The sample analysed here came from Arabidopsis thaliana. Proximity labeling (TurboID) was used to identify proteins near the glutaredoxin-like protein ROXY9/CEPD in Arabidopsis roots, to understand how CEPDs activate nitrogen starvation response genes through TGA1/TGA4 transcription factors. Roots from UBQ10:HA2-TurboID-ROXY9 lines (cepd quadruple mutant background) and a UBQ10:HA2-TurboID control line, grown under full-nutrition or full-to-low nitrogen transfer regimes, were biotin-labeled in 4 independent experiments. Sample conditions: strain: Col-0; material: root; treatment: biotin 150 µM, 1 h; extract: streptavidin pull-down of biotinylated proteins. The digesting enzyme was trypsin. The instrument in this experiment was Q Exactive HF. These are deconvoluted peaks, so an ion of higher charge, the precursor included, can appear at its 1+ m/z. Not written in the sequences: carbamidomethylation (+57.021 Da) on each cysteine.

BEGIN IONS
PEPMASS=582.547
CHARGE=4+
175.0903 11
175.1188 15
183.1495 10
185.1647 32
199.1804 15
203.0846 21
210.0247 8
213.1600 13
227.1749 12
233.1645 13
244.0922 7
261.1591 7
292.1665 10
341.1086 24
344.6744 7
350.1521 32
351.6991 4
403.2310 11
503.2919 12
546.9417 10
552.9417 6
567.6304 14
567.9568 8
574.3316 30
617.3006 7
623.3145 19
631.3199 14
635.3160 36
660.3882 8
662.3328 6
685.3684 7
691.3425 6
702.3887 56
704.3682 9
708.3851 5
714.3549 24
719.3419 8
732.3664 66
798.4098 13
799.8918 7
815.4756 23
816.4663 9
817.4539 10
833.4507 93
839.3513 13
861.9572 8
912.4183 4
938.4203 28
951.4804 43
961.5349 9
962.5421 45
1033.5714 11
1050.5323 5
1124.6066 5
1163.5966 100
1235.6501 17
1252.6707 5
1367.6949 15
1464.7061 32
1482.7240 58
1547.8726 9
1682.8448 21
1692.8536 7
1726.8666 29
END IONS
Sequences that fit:
- GPLHETPIS[+27.9949]DQYKPLGYLDR	probable, 90%
Modified residues: formylation on S9; Formula: C105H159N27O33; Matched intensity: 36%; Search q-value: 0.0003; Observed mass: 2326.159 Da; Residues the ladder does not order: G1-T6, P14-L15, G16-Y17, L18-D19
Fragment ions:
y1 +R: 175.1188
y3 +LD: 403.2310
y5 +GY: 623.3145
y7 +PL: 833.4507
y8 +K: 961.5349
y9 +Y: 1124.6066
y10 +Q: 1252.6707
y11 +D: 1367.6949
y12 +S[+27.9949]: 1482.7240
y13^2+ +I: 798.4098
y14 +P: 1692.8536
b6: 635.3160
b7 +P: 732.3664
y10-NH3: 1235.6501
y12-H2O: 1464.7061
b6-H2O: 617.3006
b7-H2O: 714.3549
a7: 704.3682